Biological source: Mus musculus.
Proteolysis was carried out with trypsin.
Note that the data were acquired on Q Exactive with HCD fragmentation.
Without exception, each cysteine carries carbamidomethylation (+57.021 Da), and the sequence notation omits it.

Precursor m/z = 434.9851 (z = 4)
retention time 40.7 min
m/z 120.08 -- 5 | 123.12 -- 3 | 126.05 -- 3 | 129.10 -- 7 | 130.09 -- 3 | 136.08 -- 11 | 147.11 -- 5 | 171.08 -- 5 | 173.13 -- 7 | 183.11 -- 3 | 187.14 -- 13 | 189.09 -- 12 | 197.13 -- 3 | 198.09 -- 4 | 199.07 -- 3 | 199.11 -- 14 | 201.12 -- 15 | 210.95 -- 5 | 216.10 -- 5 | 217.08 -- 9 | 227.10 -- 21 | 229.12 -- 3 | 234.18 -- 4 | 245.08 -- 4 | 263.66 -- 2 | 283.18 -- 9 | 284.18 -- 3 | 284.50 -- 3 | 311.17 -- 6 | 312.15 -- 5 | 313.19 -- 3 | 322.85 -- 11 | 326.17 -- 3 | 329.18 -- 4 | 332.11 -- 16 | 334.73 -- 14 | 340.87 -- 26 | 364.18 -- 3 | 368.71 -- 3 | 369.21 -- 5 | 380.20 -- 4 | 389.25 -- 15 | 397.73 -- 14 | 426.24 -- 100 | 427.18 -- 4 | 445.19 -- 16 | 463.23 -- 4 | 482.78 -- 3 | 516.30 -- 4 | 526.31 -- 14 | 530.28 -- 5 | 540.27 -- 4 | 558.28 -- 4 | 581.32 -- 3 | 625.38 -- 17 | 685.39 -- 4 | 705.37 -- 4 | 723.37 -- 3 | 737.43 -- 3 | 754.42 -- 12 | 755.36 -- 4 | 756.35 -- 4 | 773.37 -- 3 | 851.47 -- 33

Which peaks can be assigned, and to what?
y1-H2O (129.10), y1-NH3 (130.09), y1 (147.11), a2 (173.13), b2-H2O (183.11), int SE-CO (189.09), int NT-H2O (198.09), int SE-H2O (199.07), int PE-CO (199.11), b2 (201.12), int NT (216.10), int SE (217.08), int PE (227.10), int DL (229.12), int ED (245.08), y3++ (263.66), y6+++ (284.50), int LNT-H2O (311.17), b3-H2O (312.15), y4++ (313.19), int PEV (326.17), int LNT (329.18), int SED (332.11), y5-H2O++ (368.71), int HK[GG] (380.20), y2 (389.25), y6++ (426.24), b4-H2O (427.18), b4 (445.19), int PEVH (463.23), y7++ (482.78), y3 (526.31), a5 (530.28), b5-H2O (540.27), b5 (558.28), y9-H2O++ (581.32), y4 (625.38), int PEVHK[GG] (705.37), y5 (754.42), b7-NH3 (756.35), b7 (773.37), y6 (851.47)

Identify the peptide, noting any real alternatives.
LSEDLNTIPEVHK[GG]K - confident, 99%

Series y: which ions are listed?
y1, y2, y3, y4, y5, y6 and y7.

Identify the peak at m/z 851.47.
m/z 851.47 corresponds to y6, i.e. the last 6 residues (PEVHKK), charge 1+.

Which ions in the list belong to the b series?
b2, b4, b5 and b7.

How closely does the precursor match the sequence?
Expected m/z 434.9849; deviation +0.5 ppm.